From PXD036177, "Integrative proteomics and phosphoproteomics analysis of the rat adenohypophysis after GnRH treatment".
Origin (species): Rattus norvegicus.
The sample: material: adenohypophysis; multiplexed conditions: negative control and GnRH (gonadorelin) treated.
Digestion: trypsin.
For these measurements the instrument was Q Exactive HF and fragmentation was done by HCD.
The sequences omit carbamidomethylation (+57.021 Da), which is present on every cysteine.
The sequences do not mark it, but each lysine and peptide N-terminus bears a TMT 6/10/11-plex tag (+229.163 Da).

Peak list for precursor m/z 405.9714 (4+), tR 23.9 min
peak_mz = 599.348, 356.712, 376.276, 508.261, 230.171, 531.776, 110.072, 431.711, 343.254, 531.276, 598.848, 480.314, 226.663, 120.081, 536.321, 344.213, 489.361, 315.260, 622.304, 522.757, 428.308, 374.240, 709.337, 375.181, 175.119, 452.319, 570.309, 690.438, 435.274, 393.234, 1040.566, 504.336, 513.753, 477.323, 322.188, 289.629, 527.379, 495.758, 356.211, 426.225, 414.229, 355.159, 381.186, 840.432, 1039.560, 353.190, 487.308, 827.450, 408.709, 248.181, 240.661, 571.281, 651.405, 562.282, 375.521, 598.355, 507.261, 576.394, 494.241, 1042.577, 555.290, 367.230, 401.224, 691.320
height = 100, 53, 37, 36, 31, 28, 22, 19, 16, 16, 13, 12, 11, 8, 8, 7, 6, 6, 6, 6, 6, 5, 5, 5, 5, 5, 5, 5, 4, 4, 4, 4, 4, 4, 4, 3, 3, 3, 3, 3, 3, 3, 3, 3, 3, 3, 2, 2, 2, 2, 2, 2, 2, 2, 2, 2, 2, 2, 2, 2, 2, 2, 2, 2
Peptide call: LHPGCGPHTIFR (0.99)
Formula: C70[13C]4H114N21[15N]O17S; Calculated monoisotopic mass: 1619.8558 Da; Intensity explained: 25%; Backbone bonds with an ion: 10 of 11; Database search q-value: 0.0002; Protein: Ubiquitin carboxyl-terminal hydrolase 19 (Usp19, Q6J1Y9); Protein positions: 373-384; Species: Rattus norvegicus; Precursor neutral mass: 1619.856 Da; Order not fixed by the main ion series: P7-H8
Labelled peaks: 175.12 = y1 +R, 322.19 = y2 +F, 435.27 = y3 +I, 536.32 = y4 +T, 827.45 = y7 +GPH, 414.23 = y7²⁺, 494.24 = y8²⁺ +C, 522.76 = y9²⁺ +G, 571.28 = y10²⁺ +P, 343.25 = b1 +L, 480.31 = b2 +H, 240.66 = b2²⁺, 426.23 = b6²⁺, 513.75 = y9-H2O²⁺, 562.28 = y10-H2O²⁺, 315.26 = a1, 452.32 = a2, 110.07 = imm. H, 120.08 = imm. F, 230.17 = intact tag